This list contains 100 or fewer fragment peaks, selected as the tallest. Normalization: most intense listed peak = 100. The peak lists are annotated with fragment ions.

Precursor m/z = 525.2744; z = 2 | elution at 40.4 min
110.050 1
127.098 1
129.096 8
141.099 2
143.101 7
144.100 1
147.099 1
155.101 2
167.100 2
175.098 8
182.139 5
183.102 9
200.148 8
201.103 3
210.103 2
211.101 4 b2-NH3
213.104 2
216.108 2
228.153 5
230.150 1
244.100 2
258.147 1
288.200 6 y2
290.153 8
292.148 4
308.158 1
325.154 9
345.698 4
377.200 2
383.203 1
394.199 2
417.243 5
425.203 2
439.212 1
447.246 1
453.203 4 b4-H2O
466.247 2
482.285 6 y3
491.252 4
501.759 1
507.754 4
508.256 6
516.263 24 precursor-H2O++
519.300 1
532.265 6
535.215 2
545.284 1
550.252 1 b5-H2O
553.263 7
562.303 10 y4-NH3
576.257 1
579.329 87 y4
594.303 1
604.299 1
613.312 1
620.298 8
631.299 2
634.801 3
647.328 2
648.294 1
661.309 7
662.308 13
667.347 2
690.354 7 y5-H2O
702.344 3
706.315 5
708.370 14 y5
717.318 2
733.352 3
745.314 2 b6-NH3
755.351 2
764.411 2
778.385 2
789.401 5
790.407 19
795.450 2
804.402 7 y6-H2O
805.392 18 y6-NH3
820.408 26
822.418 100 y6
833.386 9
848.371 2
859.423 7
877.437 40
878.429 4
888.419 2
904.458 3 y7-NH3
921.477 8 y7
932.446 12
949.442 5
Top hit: QVNEPH(+57.02)IR
Certainty: 90%
Competing matches: none
Mods: carbamidomethylation on H6
Mass error: -6.8 ppm
Matched intensity: 47%
Cleavages seen: 6 of 7
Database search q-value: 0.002
From protein: Collagen alpha-1(VI) chain (COL6A1, P12109)
Residues: 977-984
Organism: Homo sapiens
Neutral mass: 1048.534 Da
Order not fixed by the main ion series: I7-R8

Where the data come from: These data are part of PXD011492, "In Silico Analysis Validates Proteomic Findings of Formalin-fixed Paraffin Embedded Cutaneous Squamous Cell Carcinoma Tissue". The sample is from Homo sapiens. The sample: material: skin tissue, formalin-fixed paraffin-embedded, laser-capture microdissected; clinical group: cutaneous squamous cell carcinoma tumor. The proteins underwent trypsin digestion. Instrument | LTQ Orbitrap.